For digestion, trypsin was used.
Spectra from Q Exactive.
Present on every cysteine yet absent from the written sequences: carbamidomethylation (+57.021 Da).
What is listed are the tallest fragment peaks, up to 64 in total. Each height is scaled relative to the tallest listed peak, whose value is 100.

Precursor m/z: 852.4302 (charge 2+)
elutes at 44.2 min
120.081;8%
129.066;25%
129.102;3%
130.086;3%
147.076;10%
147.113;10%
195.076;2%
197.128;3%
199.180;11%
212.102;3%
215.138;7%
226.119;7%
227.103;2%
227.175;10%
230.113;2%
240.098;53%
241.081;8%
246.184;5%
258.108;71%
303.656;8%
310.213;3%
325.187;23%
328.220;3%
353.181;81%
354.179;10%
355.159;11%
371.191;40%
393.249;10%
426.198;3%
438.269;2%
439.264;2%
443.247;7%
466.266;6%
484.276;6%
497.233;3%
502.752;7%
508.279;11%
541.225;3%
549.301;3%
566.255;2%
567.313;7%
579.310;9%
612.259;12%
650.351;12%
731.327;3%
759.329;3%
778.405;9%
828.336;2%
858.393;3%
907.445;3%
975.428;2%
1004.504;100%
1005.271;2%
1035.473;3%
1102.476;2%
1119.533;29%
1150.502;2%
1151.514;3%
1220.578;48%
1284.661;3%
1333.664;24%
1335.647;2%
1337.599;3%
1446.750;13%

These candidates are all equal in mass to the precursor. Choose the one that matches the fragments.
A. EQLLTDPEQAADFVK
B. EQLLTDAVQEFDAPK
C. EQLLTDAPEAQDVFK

A.

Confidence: firm
Peak labels:
147.113  y1+
246.184  y2+
393.249  y3+
508.279  y4+
579.310  y5+
650.351  y6+
778.405  y7+
907.445  y8+
1004.504  y9+
502.752  y9++
1119.533  y10+
1220.578  y11+
1333.664  y12+
1446.750  y13+
258.108  b2+
371.191  b3+
484.276  b4+
129.102  y1-H2O+
130.086  y1-NH3+
240.098  b2-H2O+
241.081  b2-NH3+
353.181  b3-H2O+
466.266  b4-H2O+
567.313  b5-H2O+
230.113  a2+
197.128  int(LT-H2O)
199.180  int(LL-CO)
215.138  int(LT)
227.103  int(PE)
227.175  int(LL)
310.213  int(LLT-H2O)
328.220  int(LLT)
355.159  int(PEQ)
426.198  int(PEQA)
443.247  int(LLTD)
497.233  int(PEQAA)
612.259  int(PEQAAD)
120.081  Imm-F